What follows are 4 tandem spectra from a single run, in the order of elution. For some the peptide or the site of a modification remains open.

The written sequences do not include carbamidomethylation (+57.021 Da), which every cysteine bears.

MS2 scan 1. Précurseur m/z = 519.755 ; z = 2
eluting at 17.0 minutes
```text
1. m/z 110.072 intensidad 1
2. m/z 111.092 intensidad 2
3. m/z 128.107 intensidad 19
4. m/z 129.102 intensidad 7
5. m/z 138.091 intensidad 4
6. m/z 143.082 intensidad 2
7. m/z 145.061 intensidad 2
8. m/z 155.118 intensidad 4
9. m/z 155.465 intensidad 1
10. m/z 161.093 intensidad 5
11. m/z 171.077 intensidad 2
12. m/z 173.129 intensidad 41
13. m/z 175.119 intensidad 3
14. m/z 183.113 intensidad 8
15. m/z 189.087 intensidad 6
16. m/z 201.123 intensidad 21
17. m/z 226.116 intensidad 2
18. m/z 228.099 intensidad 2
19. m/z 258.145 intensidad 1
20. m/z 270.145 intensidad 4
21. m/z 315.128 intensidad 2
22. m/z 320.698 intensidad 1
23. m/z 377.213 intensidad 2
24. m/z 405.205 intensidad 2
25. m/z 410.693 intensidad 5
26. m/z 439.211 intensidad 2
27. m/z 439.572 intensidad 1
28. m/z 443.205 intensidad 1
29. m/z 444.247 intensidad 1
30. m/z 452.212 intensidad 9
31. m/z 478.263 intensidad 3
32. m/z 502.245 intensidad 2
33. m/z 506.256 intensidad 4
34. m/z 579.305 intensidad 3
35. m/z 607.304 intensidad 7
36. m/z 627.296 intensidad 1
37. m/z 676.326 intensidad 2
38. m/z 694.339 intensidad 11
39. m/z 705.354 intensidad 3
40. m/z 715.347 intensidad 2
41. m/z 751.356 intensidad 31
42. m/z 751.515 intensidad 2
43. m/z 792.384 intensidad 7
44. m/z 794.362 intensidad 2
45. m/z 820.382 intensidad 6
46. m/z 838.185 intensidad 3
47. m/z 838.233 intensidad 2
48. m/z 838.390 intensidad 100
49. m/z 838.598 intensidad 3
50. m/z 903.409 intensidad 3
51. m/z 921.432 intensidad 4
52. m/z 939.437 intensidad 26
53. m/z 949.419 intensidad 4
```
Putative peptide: VTSGSTT[+27.9949]TTR - very low; VTSGST[+27.9949]TTTR - very low; VTSGSTTT[+27.9949]TR - very low; VTSGSTTTT[+27.9949]R - very low
Marked peaks, assuming the first:
```text
1. m/z 110.072 intensidad 1 <n/a>
2. m/z 111.092 intensidad 2 <n/a>
3. m/z 128.107 intensidad 19 <n/a>
4. m/z 129.102 intensidad 7 <n/a>
5. m/z 138.091 intensidad 4 <n/a>
6. m/z 143.082 intensidad 2 <n/a>
7. m/z 145.061 intensidad 2 <int. SG>
8. m/z 155.118 intensidad 4 <n/a>
9. m/z 155.465 intensidad 1 <n/a>
10. m/z 161.093 intensidad 5 <int. TS-CO>
11. m/z 171.077 intensidad 2 <int. TS-H2O>
12. m/z 173.129 intensidad 41 <a2>
13. m/z 175.119 intensidad 3 <y1>
14. m/z 183.113 intensidad 8 <b2-H2O>
15. m/z 189.087 intensidad 6 <int. TS>
16. m/z 201.123 intensidad 21 <b2>
17. m/z 226.116 intensidad 2 <n/a>
18. m/z 228.099 intensidad 2 <n/a>
19. m/z 258.145 intensidad 1 <n/a>
20. m/z 270.145 intensidad 4 <b3-H2O>
21. m/z 315.128 intensidad 2 <n/a>
22. m/z 320.698 intensidad 1 <n/a>
23. m/z 377.213 intensidad 2 <y3>
24. m/z 405.205 intensidad 2 <n/a>
25. m/z 410.693 intensidad 5 <y8-H2O^2>
26. m/z 439.211 intensidad 2 <n/a>
27. m/z 439.572 intensidad 1 <n/a>
28. m/z 443.205 intensidad 1 <n/a>
29. m/z 444.247 intensidad 1 <n/a>
30. m/z 452.212 intensidad 9 <n/a>
31. m/z 478.263 intensidad 3 <n/a>
32. m/z 502.245 intensidad 2 <n/a>
33. m/z 506.256 intensidad 4 <y4>
34. m/z 579.305 intensidad 3 <n/a>
35. m/z 607.304 intensidad 7 <y5>
36. m/z 627.296 intensidad 1 <n/a>
37. m/z 676.326 intensidad 2 <y6-H2O>
38. m/z 694.339 intensidad 11 <y6>
39. m/z 705.354 intensidad 3 <n/a>
40. m/z 715.347 intensidad 2 <n/a>
41. m/z 751.356 intensidad 31 <y7>
42. m/z 751.515 intensidad 2 <n/a>
43. m/z 792.384 intensidad 7 <n/a>
44. m/z 794.362 intensidad 2 <n/a>
45. m/z 820.382 intensidad 6 <y8-H2O>
46. m/z 838.185 intensidad 3 <n/a>
47. m/z 838.233 intensidad 2 <n/a>
48. m/z 838.390 intensidad 100 <y8>
49. m/z 838.598 intensidad 3 <n/a>
50. m/z 903.409 intensidad 3 <n/a>
51. m/z 921.432 intensidad 4 <y9-H2O>
52. m/z 939.437 intensidad 26 <y9>
53. m/z 949.419 intensidad 4 <n/a>
```

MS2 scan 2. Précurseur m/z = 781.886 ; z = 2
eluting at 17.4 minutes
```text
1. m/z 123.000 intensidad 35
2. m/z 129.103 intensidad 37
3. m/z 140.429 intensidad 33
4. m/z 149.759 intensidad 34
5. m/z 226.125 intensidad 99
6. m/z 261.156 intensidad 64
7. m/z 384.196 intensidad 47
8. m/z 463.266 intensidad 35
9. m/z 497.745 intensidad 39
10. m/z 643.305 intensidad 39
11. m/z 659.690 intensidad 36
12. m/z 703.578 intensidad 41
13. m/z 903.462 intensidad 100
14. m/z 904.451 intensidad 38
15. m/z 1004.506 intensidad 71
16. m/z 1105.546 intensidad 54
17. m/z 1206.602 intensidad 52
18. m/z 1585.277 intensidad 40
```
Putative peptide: AGVETTTPSKQSN[+0.9840]NK - moderate; AGVETTTPSKQ[+0.9840]SNNK - very low
Marked peaks, assuming the first:
```text
1. m/z 123.000 intensidad 35 <n/a>
2. m/z 129.103 intensidad 37 <y1-H2O>
3. m/z 140.429 intensidad 33 <n/a>
4. m/z 149.759 intensidad 34 <n/a>
5. m/z 226.125 intensidad 99 <n/a>
6. m/z 261.156 intensidad 64 <y2>
7. m/z 384.196 intensidad 47 <n/a>
8. m/z 463.266 intensidad 35 <n/a>
9. m/z 497.745 intensidad 39 <n/a>
10. m/z 643.305 intensidad 39 <b13-NH3^2>
11. m/z 659.690 intensidad 36 <n/a>
12. m/z 703.578 intensidad 41 <n/a>
13. m/z 903.462 intensidad 100 <y8>
14. m/z 904.451 intensidad 38 <n/a>
15. m/z 1004.506 intensidad 71 <y9>
16. m/z 1105.546 intensidad 54 <y10>
17. m/z 1206.602 intensidad 52 <y11>
18. m/z 1585.277 intensidad 40 <n/a>
```

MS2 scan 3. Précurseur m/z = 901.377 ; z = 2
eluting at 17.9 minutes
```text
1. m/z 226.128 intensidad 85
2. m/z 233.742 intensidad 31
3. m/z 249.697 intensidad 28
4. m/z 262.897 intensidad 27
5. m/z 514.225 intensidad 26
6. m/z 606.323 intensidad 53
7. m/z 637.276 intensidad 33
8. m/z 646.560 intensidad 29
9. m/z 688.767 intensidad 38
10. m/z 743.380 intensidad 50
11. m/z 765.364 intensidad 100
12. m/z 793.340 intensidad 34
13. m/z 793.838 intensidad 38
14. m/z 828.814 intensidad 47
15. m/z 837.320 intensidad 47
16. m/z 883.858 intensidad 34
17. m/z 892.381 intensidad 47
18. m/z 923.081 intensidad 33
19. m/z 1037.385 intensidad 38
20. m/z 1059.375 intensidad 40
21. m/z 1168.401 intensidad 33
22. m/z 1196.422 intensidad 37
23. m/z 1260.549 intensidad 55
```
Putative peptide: TDTSHHDQDHPTFNK with a sodium ion in place of a proton (+21.982 Da) (unlocalised) - low
Marked peaks:
```text
1. m/z 226.128 intensidad 85 <n/a>
2. m/z 233.742 intensidad 31 <n/a>
3. m/z 249.697 intensidad 28 <n/a>
4. m/z 262.897 intensidad 27 <n/a>
5. m/z 514.225 intensidad 26 <n/a>
6. m/z 606.323 intensidad 53 <y5>
7. m/z 637.276 intensidad 33 <n/a>
8. m/z 646.560 intensidad 29 <n/a>
9. m/z 688.767 intensidad 38 <b12-H2O^2>
10. m/z 743.380 intensidad 50 <y6>
11. m/z 765.364 intensidad 100 <n/a>
12. m/z 793.340 intensidad 34 <y13^2>
13. m/z 793.838 intensidad 38 <y13^2 isotope>
14. m/z 828.814 intensidad 47 <n/a>
15. m/z 837.320 intensidad 47 <n/a>
16. m/z 883.858 intensidad 34 <n/a>
17. m/z 892.381 intensidad 47 <prec-H2O^2>
18. m/z 923.081 intensidad 33 <n/a>
19. m/z 1037.385 intensidad 38 <n/a>
20. m/z 1059.375 intensidad 40 <b9>
21. m/z 1168.401 intensidad 33 <n/a>
22. m/z 1196.422 intensidad 37 <b10>
23. m/z 1260.549 intensidad 55 <y10>
```

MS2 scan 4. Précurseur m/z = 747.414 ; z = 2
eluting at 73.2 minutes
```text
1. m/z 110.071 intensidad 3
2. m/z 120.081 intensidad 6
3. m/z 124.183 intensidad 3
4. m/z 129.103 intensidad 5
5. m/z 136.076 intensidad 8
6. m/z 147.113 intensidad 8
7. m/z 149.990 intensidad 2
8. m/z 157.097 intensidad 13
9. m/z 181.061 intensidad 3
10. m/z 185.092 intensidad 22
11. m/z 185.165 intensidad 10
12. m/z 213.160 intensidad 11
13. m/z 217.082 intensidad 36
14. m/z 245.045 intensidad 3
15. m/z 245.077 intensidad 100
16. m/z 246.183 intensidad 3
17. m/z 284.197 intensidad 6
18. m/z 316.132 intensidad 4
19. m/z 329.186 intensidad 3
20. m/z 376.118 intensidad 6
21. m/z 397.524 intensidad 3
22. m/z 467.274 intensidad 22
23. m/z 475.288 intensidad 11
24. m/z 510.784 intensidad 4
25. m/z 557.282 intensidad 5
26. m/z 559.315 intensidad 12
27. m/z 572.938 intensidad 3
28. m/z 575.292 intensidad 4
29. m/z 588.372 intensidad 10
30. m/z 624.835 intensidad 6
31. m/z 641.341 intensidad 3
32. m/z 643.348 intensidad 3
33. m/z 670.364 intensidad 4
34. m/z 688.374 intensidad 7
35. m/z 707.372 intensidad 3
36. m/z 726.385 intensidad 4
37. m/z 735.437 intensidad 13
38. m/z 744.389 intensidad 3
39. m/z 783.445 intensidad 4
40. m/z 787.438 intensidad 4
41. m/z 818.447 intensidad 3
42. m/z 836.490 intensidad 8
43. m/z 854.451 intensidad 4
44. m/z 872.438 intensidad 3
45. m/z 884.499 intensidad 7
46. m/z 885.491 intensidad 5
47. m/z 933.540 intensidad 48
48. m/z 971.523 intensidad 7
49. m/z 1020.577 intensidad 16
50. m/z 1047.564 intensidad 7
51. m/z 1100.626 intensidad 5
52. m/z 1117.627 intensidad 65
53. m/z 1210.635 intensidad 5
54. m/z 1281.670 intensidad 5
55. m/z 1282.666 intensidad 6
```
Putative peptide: unknown

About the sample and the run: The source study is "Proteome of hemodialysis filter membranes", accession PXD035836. Source organism: Homo sapiens. Sample conditions: material: hemodialysis membrane eluate; clinical group: end stage renal disease; treatment: hemodialysis; extract: chaotropic buffer elution; time: day 5; method: Orbitrap Exploris 480 with FAIMS. For digestion, trypsin was used. Fragmentation was carried out by HCD.